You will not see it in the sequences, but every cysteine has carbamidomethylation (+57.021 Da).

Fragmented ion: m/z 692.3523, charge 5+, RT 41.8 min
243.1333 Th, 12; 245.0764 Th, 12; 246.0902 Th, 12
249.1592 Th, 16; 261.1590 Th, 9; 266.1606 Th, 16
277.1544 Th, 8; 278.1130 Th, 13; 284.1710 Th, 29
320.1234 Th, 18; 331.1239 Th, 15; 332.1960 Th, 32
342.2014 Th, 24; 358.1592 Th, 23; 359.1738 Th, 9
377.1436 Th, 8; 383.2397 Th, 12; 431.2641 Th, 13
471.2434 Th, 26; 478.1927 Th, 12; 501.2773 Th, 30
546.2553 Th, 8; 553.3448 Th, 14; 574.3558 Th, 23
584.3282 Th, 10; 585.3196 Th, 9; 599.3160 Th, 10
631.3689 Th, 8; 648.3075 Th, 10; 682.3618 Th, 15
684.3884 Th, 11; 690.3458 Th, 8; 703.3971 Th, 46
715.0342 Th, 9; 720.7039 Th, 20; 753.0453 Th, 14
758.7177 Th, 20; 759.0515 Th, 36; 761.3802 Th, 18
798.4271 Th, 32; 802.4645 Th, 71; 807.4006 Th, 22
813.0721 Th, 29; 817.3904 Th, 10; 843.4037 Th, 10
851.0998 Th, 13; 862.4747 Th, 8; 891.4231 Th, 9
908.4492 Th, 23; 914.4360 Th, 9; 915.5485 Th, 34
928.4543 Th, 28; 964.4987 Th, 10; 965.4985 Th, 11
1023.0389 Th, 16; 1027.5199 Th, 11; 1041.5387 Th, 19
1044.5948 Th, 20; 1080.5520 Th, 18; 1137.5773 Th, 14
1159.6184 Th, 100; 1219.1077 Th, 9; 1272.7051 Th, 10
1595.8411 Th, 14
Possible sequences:
1. AFIVTDNFLYNN[+0.9840]GYTKPITDKLDEMGIVHK (prob. 0.95)
Error: -0.7 ppm | Explained intensity: 44% | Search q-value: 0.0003 | Protein's organism: Acetivibrio thermocellus | Observed mass: 3456.725 Da | Order taken from the database: A1-I3, T5-N7, G13-T15, P17-D20, D23-E24, G26-I27, H29-K30
Peak assignments: y2-H2O 266.1606; y2 284.1710; int. TDN 331.1239; b3 332.1960; int. LDE 358.1592; int. DNF 377.1436; y3 383.2397; b4 431.2641; int. TDNF 478.1927; y5 553.3448; y10^2 585.3196; y18^3 682.3618; y6 684.3884; y19^3 720.7039; y20^3 758.7177; y20^3 13C 759.0515; b7 761.3802; y14^2 798.4271; y21^3 813.0721; y15^2 862.4747; b8-NH3 891.4231; b8 908.4492; y8 928.4543; y18^2 1023.0389; y9 1041.5387; y19^2 1080.5520; y20^2 1137.5773; y21^2 1219.1077; y14 1595.8411

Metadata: The sample: organism: SEM1b microbial consortium (Ruminiclostridium thermocellum, Coprothermobacter proteolyticus, Methanothermobacter thermautotrophicus and others); material: cells from culture; medium: spruce cellulose medium; time: 18 h. Proteolysis was carried out with trypsin. Fragmentation by HCD; spectra measured on Q Exactive.